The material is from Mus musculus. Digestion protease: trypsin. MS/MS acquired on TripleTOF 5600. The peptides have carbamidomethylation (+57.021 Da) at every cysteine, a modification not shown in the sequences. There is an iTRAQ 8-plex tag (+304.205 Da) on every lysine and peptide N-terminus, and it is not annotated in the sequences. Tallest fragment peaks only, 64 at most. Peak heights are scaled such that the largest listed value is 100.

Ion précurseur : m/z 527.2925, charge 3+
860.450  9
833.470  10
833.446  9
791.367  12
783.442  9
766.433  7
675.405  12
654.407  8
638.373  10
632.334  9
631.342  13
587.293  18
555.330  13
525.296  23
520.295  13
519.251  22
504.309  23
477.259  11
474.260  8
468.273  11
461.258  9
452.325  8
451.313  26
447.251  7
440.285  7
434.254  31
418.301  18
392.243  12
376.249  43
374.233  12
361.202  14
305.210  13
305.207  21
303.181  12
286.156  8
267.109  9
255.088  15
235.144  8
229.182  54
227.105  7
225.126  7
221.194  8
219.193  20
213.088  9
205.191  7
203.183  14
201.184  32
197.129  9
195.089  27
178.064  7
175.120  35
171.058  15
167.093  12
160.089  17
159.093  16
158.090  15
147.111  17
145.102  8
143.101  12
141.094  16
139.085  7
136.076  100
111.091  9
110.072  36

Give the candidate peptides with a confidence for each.
YGLQLNPEWR (confidence 90%)

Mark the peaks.
- 136.08: Y immonium
- 175.12: y(1)
- 525.30: b(2)
- 587.29: y(4)
- 159.09: W immonium
- 158.09: y(1)-NH3
- 361.20: y(2)
- 305.21: intact tag
- 468.27: b(1)
- 638.37: b(3)
- 440.29: a(1)
- 766.43: b(4)

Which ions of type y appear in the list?
y1, y2 and y4.

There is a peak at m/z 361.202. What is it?
The identity of the m/z 361.202 peak is y(2): the last 2 residues (WR), charge 1+.